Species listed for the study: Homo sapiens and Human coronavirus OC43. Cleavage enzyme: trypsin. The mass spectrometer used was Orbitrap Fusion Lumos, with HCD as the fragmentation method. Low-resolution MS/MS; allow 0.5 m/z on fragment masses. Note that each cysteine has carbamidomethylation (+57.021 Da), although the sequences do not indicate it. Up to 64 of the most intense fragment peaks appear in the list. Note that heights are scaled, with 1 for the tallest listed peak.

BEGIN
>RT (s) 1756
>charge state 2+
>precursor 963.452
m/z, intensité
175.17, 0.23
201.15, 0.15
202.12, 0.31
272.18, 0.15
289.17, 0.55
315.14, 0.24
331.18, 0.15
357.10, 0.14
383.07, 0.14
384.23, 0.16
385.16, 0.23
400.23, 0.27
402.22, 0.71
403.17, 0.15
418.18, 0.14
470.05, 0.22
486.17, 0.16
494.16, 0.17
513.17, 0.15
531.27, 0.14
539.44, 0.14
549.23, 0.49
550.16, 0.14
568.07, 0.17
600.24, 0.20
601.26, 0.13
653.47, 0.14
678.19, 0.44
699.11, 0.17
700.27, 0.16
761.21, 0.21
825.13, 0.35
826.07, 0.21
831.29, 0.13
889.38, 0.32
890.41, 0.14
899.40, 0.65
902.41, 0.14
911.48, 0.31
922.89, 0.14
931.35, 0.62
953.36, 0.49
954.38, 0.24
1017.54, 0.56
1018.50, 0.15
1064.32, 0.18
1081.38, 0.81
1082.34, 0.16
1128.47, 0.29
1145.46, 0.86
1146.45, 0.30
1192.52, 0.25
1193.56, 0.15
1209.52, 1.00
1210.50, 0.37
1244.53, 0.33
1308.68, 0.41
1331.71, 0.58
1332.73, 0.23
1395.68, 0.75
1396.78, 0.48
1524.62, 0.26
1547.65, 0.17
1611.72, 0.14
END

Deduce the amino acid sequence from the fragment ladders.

The precursor ion (m/z 963.452, charge 2+) has a neutral mass of 1924.889 Da.

The y ions, taken from the C-terminus, build up from water plus a proton (19.018):
y1 175.17: +156.15 = R
y2 289.17: +114.00 = N
y4 549.23: +260.06 = maybe E + M, or F + L/I, or L/I + M(+15.99), or P + Y; order not shown
y5 678.19: +128.96 = E
y6 825.13: +146.94 = tentatively F, or M(+15.99)
y7 953.36: +128.23 = K/Q
y8 1081.38: +128.02 = K/Q
y9 1209.52: +128.14 = K/Q
y10 1308.68: +99.16 = V
y11 1395.68: +87.00 = S
y13 1611.72: +216.04 = maybe D + T, or E + S; order not shown
The gap from the last y ion to the whole peptide (MH+) is 314.18, which corresponds to maybe K/Q + W; order not shown

b series, read from the N-terminus, beginning at a proton (1.007):
b2 201.15: +200.14 = maybe A + E, or L/I + S, or T + V; order not shown
b3 315.14: +113.99 = N

What the steps support is [200.14]N[216.04]SV(K/Q)(K/Q)(K/Q)[146.94]E[260.06]NR; they leave the rest open.

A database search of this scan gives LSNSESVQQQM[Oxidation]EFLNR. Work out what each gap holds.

The gap of 200.14 is LS, calculated 200.116.
The gap of 216.04 is SE, calculated 216.075.
The gap of 146.94 is M[Oxidation], calculated 147.035.
The gap of 260.06 is FL, calculated 260.152.
The peptide's calculated mass is 1924.895 Da.

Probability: 99%
Ion assignments:
175.17 y1
201.15 b2
272.18 y2-NH3
289.17 y2
315.14 b3
384.23 b4-H2O or y3-H2O
385.16 b4-NH3 or y3-NH3
402.22 y3 or b4
513.17 b5-H2O
531.27 b5 or y4-H2O
549.23 y4
550.16 y4 isotope
600.24 b6-H2O
678.19 y5
699.11 b7-H2O
825.13 y6
826.07 y6 isotope
953.36 y7
1081.38 y8
1082.34 y8 isotope
1192.52 y9-NH3
1193.56 y9-NH3 isotope
1209.52 y9
1210.50 y9 isotope
1308.68 y10
1395.68 y11
1396.78 y11 isotope
1524.62 y12 or b13
1611.72 y13